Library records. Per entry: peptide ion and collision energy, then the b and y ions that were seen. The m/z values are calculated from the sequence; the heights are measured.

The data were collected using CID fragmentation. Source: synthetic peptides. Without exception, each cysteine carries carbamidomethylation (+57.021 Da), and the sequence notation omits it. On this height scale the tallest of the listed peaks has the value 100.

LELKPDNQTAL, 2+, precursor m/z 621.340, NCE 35
  203.1390 Th, 10 y2
  243.1339 Th, 45 b2
  291.1865 Th, 1 b5^2
  304.1867 Th, 7 y3
  348.7000 Th, 1 b6^2
  356.2180 Th, 31 b3
  405.7214 Th, 1 b7^2
  432.2453 Th, 3 y4
  443.7351 Th, 1 y8^2
  469.7507 Th, 9 b8^2
  484.3130 Th, 42 b4
  500.2771 Th, 18 y9^2
  520.2745 Th, 35 b9^2
  555.7931 Th, 100 b10^2
  564.7984 Th, 9 y10^2
  581.3657 Th, 1 b5
  661.3151 Th, 1 y6
  696.3926 Th, 13 b6
  758.3679 Th, 68 y7
  810.4356 Th, 10 b7
  886.4629 Th, 26 y8
  938.4942 Th, 27 b8
  999.5469 Th, 36 y9
  1039.5419 Th, 34 b9
  1110.5790 Th, 7 b10
  1128.5895 Th, 1 y10

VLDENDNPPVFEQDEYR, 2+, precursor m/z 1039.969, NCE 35
  328.1867 Th, 1 b3
  338.1823 Th, 1 y2
  457.2293 Th, 3 b4
  467.2249 Th, 3 y3
  543.2485 Th, 1 y8^2
  571.2722 Th, 2 b5
  582.2518 Th, 4 y4
  640.3013 Th, 6 y10^2
  686.2991 Th, 10 b6
  697.3228 Th, 1 y11^2
  710.3104 Th, 7 y5
  754.8362 Th, 3 y12^2
  800.3421 Th, 20 b7
  839.3530 Th, 17 y6
  876.3790 Th, 4 y14^2
  897.3948 Th, 6 b8
  933.8925 Th, 5 y15^2
  986.4214 Th, 40 y7
  990.4345 Th, 5 y16^2
  994.4476 Th, 7 b9
  1085.4899 Th, 1 y8
  1093.5160 Th, 8 b10
  1182.5426 Th, 11 y9
  1240.5845 Th, 5 b11
  1279.5953 Th, 100 y10
  1369.6271 Th, 3 b12
  1393.6383 Th, 13 y11
  1497.6857 Th, 2 b13
  1508.6652 Th, 4 y12
  1612.7125 Th, 2 b14
  1622.7081 Th, 2 y13
  1741.7551 Th, 1 b15
  1866.7777 Th, 1 y15
  1904.8185 Th, 1 b16

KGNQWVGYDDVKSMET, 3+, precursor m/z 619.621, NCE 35
  186.1237 Th, 1 b2
  249.1081 Th, 3 y2
  298.1414 Th, 1 y5^2
  300.1666 Th, 1 b3
  307.6559 Th, 3 b5^2
  357.1901 Th, 3 b6^2
  380.1486 Th, 1 y3
  385.7008 Th, 2 b7^2
  405.1891 Th, 1 y7^2
  428.2252 Th, 4 b4
  462.7026 Th, 1 y8^2
  467.1806 Th, 7 y4
  467.2325 Th, 7 b8^2
  524.7460 Th, 6 b9^2
  544.2343 Th, 4 y9^2
  572.7450 Th, 4 y10^2
  582.2595 Th, 10 b10^2
  595.2756 Th, 11 y5
  614.3045 Th, 1 b5
  622.2792 Th, 1 y11^2
  631.7936 Th, 5 b11^2
  694.3440 Th, 4 y6
  695.8411 Th, 4 b12^2
  713.3729 Th, 14 b6
  715.3188 Th, 3 y12^2
  739.3572 Th, 6 b13^2
  770.3944 Th, 11 b7
  779.3481 Th, 2 y13^2
  804.8774 Th, 34 b14^2
  809.3710 Th, 4 y7
  836.3696 Th, 1 y14^2
  864.8803 Th, 4 y15^2
  869.3987 Th, 100 b15^2
  924.3979 Th, 4 y8
  933.4577 Th, 5 b8
  1048.4846 Th, 2 b9
  1087.4612 Th, 1 y9
  1144.4827 Th, 1 y10
  1163.5116 Th, 4 b10
  1243.5511 Th, 1 y11
  1262.5801 Th, 2 b11
  1477.7070 Th, 1 b13

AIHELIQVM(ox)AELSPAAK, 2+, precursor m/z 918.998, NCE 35
  289.1870 Th, 2 y3
  322.1874 Th, 9 b3
  386.2398 Th, 40 y4
  451.2299 Th, 24 b4
  467.2391 Th, 2 y9^2
  473.2718 Th, 29 y5
  564.3140 Th, 56 b5
  586.3559 Th, 17 y6
  626.3237 Th, 2 b11^2
  637.3447 Th, 6 y12^2
  677.3981 Th, 69 b6
  682.8658 Th, 1 b12^2
  715.3985 Th, 23 y7
  726.3818 Th, 3 b13^2
  758.4080 Th, 4 y14^2
  786.4356 Th, 28 y8
  805.4567 Th, 54 b7
  810.4267 Th, 3 b15^2
  826.9374 Th, 66 y15^2
  845.9453 Th, 10 b16^2
  883.4795 Th, 7 y16^2
  904.5251 Th, 54 b8
  933.4710 Th, 45 y9
  1032.5394 Th, 48 y10
  1051.5604 Th, 29 b9
  1122.5975 Th, 19 b10
  1160.5980 Th, 100 y11
  1251.6401 Th, 27 b11
  1273.6820 Th, 58 y12
  1364.7242 Th, 49 b12
  1386.7661 Th, 28 y13
  1451.7562 Th, 45 b13
  1515.8087 Th, 18 y14
  1548.8091 Th, 1 b14
  1619.8462 Th, 3 b15
  1652.8677 Th, 2 y15
  1690.8833 Th, 4 b16

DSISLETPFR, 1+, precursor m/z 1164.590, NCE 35
  322.1874 Th, 1 y2
  403.1823 Th, 1 b4
  419.2401 Th, 3 y3
  516.2664 Th, 1 b5
  520.2878 Th, 20 y4
  645.3090 Th, 1 b6
  649.3304 Th, 1 y5
  746.3567 Th, 1 b7
  762.4145 Th, 2 y6
  843.4094 Th, 1 b8
  849.4465 Th, 2 y7
  962.5306 Th, 2 y8
  990.4778 Th, 1 b9
  1049.5626 Th, 100 y9

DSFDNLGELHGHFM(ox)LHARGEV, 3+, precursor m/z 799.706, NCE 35
  230.6293 Th, 1 y4^2
  247.1288 Th, 1 y2
  266.1479 Th, 1 y5^2
  304.1503 Th, 1 y3
  334.6774 Th, 1 y6^2
  350.1347 Th, 1 b3
  391.2194 Th, 1 y7^2
  460.2514 Th, 2 y4
  465.1616 Th, 3 b4
  531.2885 Th, 4 y5
  538.2713 Th, 4 y9^2
  579.2045 Th, 3 b5
  593.2622 Th, 1 b11^2
  606.8008 Th, 6 y10^2
  635.3115 Th, 18 y11^2
  661.7916 Th, 5 b12^2
  668.3475 Th, 6 y6
  692.2886 Th, 12 b6
  703.8409 Th, 22 y12^2
  735.3259 Th, 6 b13^2
  749.3101 Th, 5 b7
  760.3830 Th, 42 y13^2
  781.4315 Th, 24 y7
  808.8436 Th, 2 b14^2
  824.9043 Th, 8 y14^2
  853.4150 Th, 100 y15^2
  865.3856 Th, 4 b15^2
  878.3527 Th, 6 b8
  909.9570 Th, 26 y16^2
  928.4669 Th, 4 y8
  933.9150 Th, 4 b16^2
  966.9785 Th, 33 y17^2
  969.4336 Th, 4 b17^2
  991.4367 Th, 3 b9
  1024.4919 Th, 38 y18^2
  1047.4841 Th, 2 b18^2
  1075.5353 Th, 5 y9
  1075.9949 Th, 5 b19^2
  1098.0261 Th, 7 y19^2
  1128.4956 Th, 5 b10
  1140.5162 Th, 3 b20^2
  1141.5422 Th, 1 y20^2
  1185.5171 Th, 1 b11
  1212.5942 Th, 1 y10
  1269.6157 Th, 2 y11
  1322.5760 Th, 1 b12
  1406.6746 Th, 1 y12
  1469.6444 Th, 1 b13
  1519.7587 Th, 1 y13
  1729.7639 Th, 1 b15

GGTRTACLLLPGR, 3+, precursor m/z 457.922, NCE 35
  165.1002 Th, 3 y3^2
  175.1190 Th, 3 y1
  186.6031 Th, 1 b4^2
  216.0979 Th, 1 b3
  221.6423 Th, 4 y4^2
  232.1404 Th, 2 y2
  237.1270 Th, 1 b5^2
  272.6455 Th, 2 b6^2
  278.1843 Th, 7 y5^2
  329.1932 Th, 95 y3
  334.7263 Th, 6 y6^2
  352.6609 Th, 7 b7^2
  372.1990 Th, 3 b4
  409.2029 Th, 47 b8^2
  414.7416 Th, 6 y7^2
  442.2773 Th, 79 y4
  450.2602 Th, 4 y8^2
  465.7449 Th, 45 b9^2
  473.2467 Th, 1 b5
  500.7841 Th, 3 y9^2
  522.2869 Th, 100 b10^2
  544.2838 Th, 4 b6
  555.3613 Th, 34 y5
  570.8134 Th, 2 b11^2
  599.3240 Th, 2 b12^2
  629.3585 Th, 3 y11^2
  657.8692 Th, 2 y12^2
  668.4454 Th, 6 y6
  704.3145 Th, 6 b7
  817.3985 Th, 13 b8
  828.4760 Th, 1 y7
  899.5131 Th, 1 y8
  930.4825 Th, 7 b9
  1000.5608 Th, 1 y9
  1043.5667 Th, 1 b10

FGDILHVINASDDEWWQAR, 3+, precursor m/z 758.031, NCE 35
  246.1561 Th, 11 y2
  320.1241 Th, 5 b3
  342.1792 Th, 5 b6^2
  374.2146 Th, 45 y3
  433.2082 Th, 54 b4
  438.2116 Th, 1 y6^2
  448.2554 Th, 6 b8^2
  495.7250 Th, 4 y7^2
  505.2769 Th, 4 b9^2
  540.7955 Th, 10 b10^2
  546.2922 Th, 7 b5
  553.2385 Th, 5 y8^2
  560.2939 Th, 100 y4
  584.3115 Th, 19 b11^2
  596.7545 Th, 10 y9^2
  632.2731 Th, 11 y10^2
  641.8250 Th, 23 b12^2
  683.3511 Th, 25 b6
  689.2946 Th, 33 y11^2
  699.3384 Th, 32 b13^2
  746.3733 Th, 93 y5
  763.8597 Th, 5 b14^2
  782.4196 Th, 12 b7
  795.3708 Th, 3 y13^2
  856.8994 Th, 82 b15^2
  863.9003 Th, 6 y14^2
  875.4158 Th, 17 y6
  895.5036 Th, 32 b8
  920.4423 Th, 4 y15^2
  949.9390 Th, 35 b16^2
  976.9843 Th, 4 y16^2
  990.4428 Th, 14 y7
  1009.5466 Th, 7 b9
  1013.9683 Th, 41 b17^2
  1034.4978 Th, 7 y17^2
  1049.4869 Th, 26 b18^2
  1063.0085 Th, 7 y18^2
  1080.5836 Th, 16 b10
  1105.4697 Th, 25 y8
  1167.6157 Th, 4 b11
  1192.5018 Th, 6 y9
  1263.5389 Th, 3 y10
  1282.6426 Th, 7 b12
  1397.6696 Th, 3 b13
  1526.7122 Th, 5 b14
  1712.7915 Th, 1 b15

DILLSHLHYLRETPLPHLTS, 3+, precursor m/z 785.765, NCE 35
  229.1183 Th, 3 b2
  229.1239 Th, 3 y4^2
  320.1816 Th, 1 y3
  334.1923 Th, 2 y6^2
  340.1923 Th, 1 b6^2
  342.2024 Th, 8 b3
  433.2425 Th, 1 y8^2
  455.2864 Th, 3 b4
  457.2405 Th, 2 y4
  465.2638 Th, 1 b8^2
  542.3184 Th, 3 b5
  554.2933 Th, 20 y5
  575.8144 Th, 3 y10^2
  603.3375 Th, 2 b10^2
  632.3564 Th, 6 y11^2
  667.3774 Th, 7 y6
  679.3774 Th, 60 b6
  681.3881 Th, 27 b11^2
  713.8881 Th, 11 y12^2
  745.9094 Th, 19 b12^2
  764.4301 Th, 25 y7
  792.4614 Th, 9 b7
  796.4332 Th, 11 b13^2
  838.9596 Th, 7 y14^2
  844.9596 Th, 4 b14^2
  865.4778 Th, 6 y8
  901.5016 Th, 100 b15^2
  907.4890 Th, 23 y15^2
  929.5203 Th, 8 b8
  950.0280 Th, 17 b16^2
  951.0051 Th, 38 y16^2
  994.5204 Th, 3 y9
  1007.5471 Th, 24 y17^2
  1018.5574 Th, 45 b17^2
  1064.0891 Th, 13 y18^2
  1075.0995 Th, 7 b18^2
  1092.5836 Th, 4 b9
  1120.6311 Th, 1 y19^2
  1125.6233 Th, 4 b19^2
  1150.6215 Th, 1 y10
  1205.6677 Th, 3 b10
  1263.7056 Th, 1 y11
  1361.7688 Th, 1 b11
  1426.7689 Th, 1 y12
  1563.8278 Th, 1 y13
  1591.8591 Th, 1 b13

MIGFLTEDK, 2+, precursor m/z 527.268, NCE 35
  147.1128 Th, 1 y1
  245.1318 Th, 17 b2
  262.1397 Th, 2 y2
  302.1533 Th, 2 b3
  303.1607 Th, 1 y5^2
  391.1823 Th, 5 y3
  405.2056 Th, 1 y7^2
  449.2217 Th, 5 b4
  461.7477 Th, 3 y8^2
  492.2300 Th, 8 y4
  562.3058 Th, 3 b5
  605.3141 Th, 12 y5
  663.3535 Th, 1 b6
  752.3825 Th, 4 y6
  792.3961 Th, 2 b7
  809.4039 Th, 100 y7
  907.4230 Th, 1 b8
  922.4880 Th, 8 y8

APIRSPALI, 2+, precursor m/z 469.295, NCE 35
  132.1019 Th, 1 y1
  169.0972 Th, 1 b2
  245.1860 Th, 9 y2
  263.1608 Th, 1 b5^2
  282.1812 Th, 1 b3
  311.6872 Th, 5 b6^2
  316.2231 Th, 1 y3
  347.2057 Th, 5 b7^2
  385.2502 Th, 1 y7^2
  403.7478 Th, 100 b8^2
  413.2758 Th, 4 y4
  433.7766 Th, 12 y8^2
  438.2823 Th, 4 b4
  500.3079 Th, 2 y5
  525.3143 Th, 3 b5
  622.3671 Th, 2 b6
  656.4090 Th, 3 y6
  693.4042 Th, 20 b7
  769.4930 Th, 4 y7
  806.4883 Th, 33 b8
  866.5458 Th, 1 y8